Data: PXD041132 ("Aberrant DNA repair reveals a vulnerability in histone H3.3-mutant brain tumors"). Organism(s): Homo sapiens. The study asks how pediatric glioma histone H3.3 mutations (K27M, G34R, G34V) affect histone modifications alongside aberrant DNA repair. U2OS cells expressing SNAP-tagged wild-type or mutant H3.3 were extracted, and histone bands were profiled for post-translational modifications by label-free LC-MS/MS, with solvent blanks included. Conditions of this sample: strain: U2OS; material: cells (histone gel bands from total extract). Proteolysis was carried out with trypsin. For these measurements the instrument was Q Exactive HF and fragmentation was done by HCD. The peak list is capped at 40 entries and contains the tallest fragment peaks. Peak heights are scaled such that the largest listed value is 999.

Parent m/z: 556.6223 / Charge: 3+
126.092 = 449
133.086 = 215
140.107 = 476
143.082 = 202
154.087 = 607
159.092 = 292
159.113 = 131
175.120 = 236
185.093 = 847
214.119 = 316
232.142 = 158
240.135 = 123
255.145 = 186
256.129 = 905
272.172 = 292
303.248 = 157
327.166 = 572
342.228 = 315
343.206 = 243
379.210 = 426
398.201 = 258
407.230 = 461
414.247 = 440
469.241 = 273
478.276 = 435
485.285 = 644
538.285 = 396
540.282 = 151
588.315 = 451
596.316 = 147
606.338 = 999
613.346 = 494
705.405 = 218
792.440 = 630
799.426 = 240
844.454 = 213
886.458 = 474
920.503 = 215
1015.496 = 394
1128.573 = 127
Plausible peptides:
  [Acetyl]-AAAAAAALESWQAAAPR | 99%
PTMs: acetylation on the N-terminus
Theoretical neutral mass: 1666.8427 Da
Precursor mass error: +1.4 ppm
Protein match: SRR1-like protein (SRRD, Q9UH36)
Position in protein: 2-18
Protein's organism: Homo sapiens
Measured neutral mass: 1666.845 Da
Explained peaks:
175.12: y1
272.17: y2
343.21: y3
414.25: y4
485.29: y5
613.35: y6
799.43: y7
886.46: y8
1015.50: y9
1128.57: y10
185.09: b2
256.13: b3
327.17: b4
398.20: b5
469.24: b6
540.28: b7
255.15: y2-NH3
596.32: y6-NH3
143.08: int AA
214.12: int AAA
240.14: int AAP
159.09: Imm-W